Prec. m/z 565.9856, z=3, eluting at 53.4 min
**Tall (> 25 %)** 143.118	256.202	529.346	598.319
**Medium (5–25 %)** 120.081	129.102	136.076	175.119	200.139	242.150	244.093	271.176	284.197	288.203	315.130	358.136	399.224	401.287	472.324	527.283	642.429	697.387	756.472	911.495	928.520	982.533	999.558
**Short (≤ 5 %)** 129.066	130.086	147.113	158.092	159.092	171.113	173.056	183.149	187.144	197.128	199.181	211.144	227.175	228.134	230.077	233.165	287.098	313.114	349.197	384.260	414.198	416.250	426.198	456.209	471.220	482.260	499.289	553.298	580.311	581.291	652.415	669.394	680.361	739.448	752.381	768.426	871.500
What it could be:
  [+57.0215]-LLDQAVAGDNIGALLR | 0.85
  other | 0.15
Modified residues: carbamidomethylation on the N-terminus
Molecular formula: C73H126N22O24
Precursor error: +2.0 ppm
Bond coverage: 15 of 15
Residues whose order the peaks leave open: none
Fragment ions: 175.12 (y1), 288.20 (y2), 401.29 (y3), 472.32 (y4), 529.35 (y5), 642.43 (y6), 756.47 (y7), 871.50 (y8), 928.52 (y9), 999.56 (y10), 171.11 (b1), 284.20 (b2), 399.22 (b3), 527.28 (b4), 598.32 (b5), 697.39 (b6), 768.43 (b7), 158.09 (y1-NH3), 271.18 (y2-NH3), 384.26 (y3-NH3), 739.45 (y7-NH3), 911.50 (y9-NH3), 982.53 (y10-NH3), 580.31 (b5-H2O), 581.29 (b5-NH3), 680.36 (b6-NH3), 143.12 (a1), 256.20 (a2), 499.29 (a4), 669.39 (a6), 129.07 (int AG), 173.06 (int GD), 199.18 (int LL-CO), 200.14 (int NI-CO), 227.18 (int LL), 228.13 (int NI), 230.08 (int DN), 242.15 (int AVA), 244.09 (int DQ), 287.10 (int GDN), 315.13 (int DQA), 358.14 (int AGDN), 414.20 (int DQAV)

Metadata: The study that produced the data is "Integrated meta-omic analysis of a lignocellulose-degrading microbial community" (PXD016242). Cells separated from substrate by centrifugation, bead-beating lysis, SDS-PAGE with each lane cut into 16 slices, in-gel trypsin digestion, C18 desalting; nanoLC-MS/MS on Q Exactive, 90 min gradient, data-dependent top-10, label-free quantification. Sample details: organism: SEM1b microbial consortium (Ruminiclostridium thermocellum, Coprothermobacter proteolyticus, Methanothermobacter thermautotrophicus and others); material: cells from culture; medium: spruce cellulose medium; time: 23 h. Peptides were produced with trypsin as the protease. For these measurements the instrument was Q Exactive and fragmentation was done by HCD.